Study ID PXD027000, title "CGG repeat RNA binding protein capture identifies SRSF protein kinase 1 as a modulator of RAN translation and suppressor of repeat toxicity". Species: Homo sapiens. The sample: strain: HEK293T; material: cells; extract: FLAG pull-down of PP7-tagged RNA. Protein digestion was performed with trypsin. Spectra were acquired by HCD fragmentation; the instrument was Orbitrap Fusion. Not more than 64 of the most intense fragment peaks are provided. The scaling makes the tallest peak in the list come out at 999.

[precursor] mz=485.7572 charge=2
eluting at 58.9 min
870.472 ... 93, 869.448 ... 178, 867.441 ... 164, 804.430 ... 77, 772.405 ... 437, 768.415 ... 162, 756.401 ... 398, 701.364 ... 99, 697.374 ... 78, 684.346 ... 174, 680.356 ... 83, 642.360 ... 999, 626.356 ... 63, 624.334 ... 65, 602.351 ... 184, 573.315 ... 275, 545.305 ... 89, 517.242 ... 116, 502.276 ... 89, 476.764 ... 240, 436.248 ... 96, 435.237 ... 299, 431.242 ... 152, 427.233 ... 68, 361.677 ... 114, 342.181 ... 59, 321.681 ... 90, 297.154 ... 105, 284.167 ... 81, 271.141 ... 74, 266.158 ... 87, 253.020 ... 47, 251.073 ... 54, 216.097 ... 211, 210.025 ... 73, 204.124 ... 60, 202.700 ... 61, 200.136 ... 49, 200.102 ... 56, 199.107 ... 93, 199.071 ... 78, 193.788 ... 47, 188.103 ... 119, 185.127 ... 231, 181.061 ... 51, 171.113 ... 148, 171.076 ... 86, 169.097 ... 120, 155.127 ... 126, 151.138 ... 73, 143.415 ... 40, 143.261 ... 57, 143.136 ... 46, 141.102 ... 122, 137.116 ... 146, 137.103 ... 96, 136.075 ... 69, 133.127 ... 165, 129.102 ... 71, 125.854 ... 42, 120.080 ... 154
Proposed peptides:
1) TPAQAAFEK[+8.0142], 99%
PTMs: a heavy SILAC label on K9; Molecular formula: C37[13C]6H67N9[15N]2O14; Theoretical neutral mass: 969.5011 Da; Mass error: -1.3 ppm; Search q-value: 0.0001; Protein: Protein FAM32A (FAM32A, Q9Y421); Protein positions: 59-67; Protein's organism: Homo sapiens; Measured neutral mass: 969.500 Da; Residues the ladder does not order: none
Annotated peaks:
772.405	y7
435.237	y8²⁺
573.315	y5
869.448	y8
684.346	y6-NH3
120.080	imm F
431.242	y3
171.113	a2
137.116	y1-H2O
155.127	y1
297.154	internal-PAQ
701.364	y6
199.107	b2
502.276	y4
266.158	y2-H2O
284.167	y2
271.141	internal-AQA
342.181	y6-H2O²⁺